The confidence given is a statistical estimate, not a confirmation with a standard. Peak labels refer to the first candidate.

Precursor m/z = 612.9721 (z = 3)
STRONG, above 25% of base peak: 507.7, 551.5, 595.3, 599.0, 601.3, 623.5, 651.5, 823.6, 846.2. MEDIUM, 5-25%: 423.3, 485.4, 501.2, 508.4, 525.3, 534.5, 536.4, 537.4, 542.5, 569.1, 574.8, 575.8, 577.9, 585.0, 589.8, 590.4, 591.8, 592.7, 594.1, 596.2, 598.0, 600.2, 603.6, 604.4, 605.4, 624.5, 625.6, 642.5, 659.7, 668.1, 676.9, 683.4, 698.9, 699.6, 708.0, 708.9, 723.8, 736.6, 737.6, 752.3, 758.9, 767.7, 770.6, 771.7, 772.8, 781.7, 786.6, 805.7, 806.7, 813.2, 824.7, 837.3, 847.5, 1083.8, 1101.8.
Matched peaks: b11-H2O++ (599.0), y5 (623.5), b10++ (551.5), y7 (823.6), b15++ (846.2), b12++ (651.5), y6 (736.6), y5 M+1 (624.5), y3 (423.3), y7 M+1 (824.7), b14++ (781.7), y4 (536.4), b12-H2O++ (642.5), b13++ (708.0), b6 (683.4), b4 (485.4), y9++ (534.5), b10-H2O++ (542.5), y10++ (577.9), b7 (770.6), y6 M+1 (737.6), b10 (1101.8), b7 M+1 (771.7), y12++ (676.9), y4 M+1 (537.4)
Candidates:
- AHLYPTSDESLSLFEK, probability 0.99
PTMs: none; Elemental formula: C83H125N19O28; Precursor mass error: +0.2 ppm; Explained intensity: 50%; Cleavages seen: 10 of 15; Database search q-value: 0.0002; Measured neutral mass: 1835.894 Da; Stretches of unproven order: A1-Y4, P5-T6, D8-E9

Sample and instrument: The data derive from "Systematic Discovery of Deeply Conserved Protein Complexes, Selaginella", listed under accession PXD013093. The sample comes from Selaginella moellendorffii. Experimental condition: run type: fraction series; material: green tissue; extract: native protein extract, size exclusion chromatography; fraction: SEC fraction 12. Digested with trypsin. Instrument: Orbitrap Fusion Lumos. Low-resolution MS/MS; allow 0.5 m/z on fragment masses.